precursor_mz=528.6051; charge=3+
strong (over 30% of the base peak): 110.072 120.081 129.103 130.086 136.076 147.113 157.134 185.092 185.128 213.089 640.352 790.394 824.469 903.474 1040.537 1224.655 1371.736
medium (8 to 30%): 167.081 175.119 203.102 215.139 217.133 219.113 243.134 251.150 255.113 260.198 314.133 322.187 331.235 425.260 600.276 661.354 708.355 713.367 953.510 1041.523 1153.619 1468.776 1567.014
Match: DPFALHLENSEALK
ID confidence: very high
Other candidates: none
Modifications: none
Chemical formula: C71H110N18O23
Bonds covered: 11 of 13
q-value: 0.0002
Residues the ladder does not order: N9-E11
Labelled peaks: a2 (185.09); int AL-CO (157.13); y9 (1040.54); imm. F (120.08); y8 (903.47); y12 (1371.74); y1 (147.11); imm. H (110.07); y1-H2O (129.10); y7 (790.39); y11 (1224.66); y1-NH3 (130.09); b2 (213.09); int AL (185.13); y13 (1468.78); int LH (251.15); int ALH (322.19); int FA (219.11); int LE-CO (215.14); y10 (1153.62); int LE (243.13); y6 (661.35); y3 (331.24); y2 (260.20)

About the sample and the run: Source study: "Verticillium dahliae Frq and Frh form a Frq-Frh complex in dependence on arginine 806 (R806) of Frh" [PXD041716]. Sampled organism(s): Verticillium dahliae JR2. The proteins were cleaved with trypsin. Data acquired on Q Exactive HF. Fragment peaks have been charge-reduced to 1+ wherever their charge could be determined.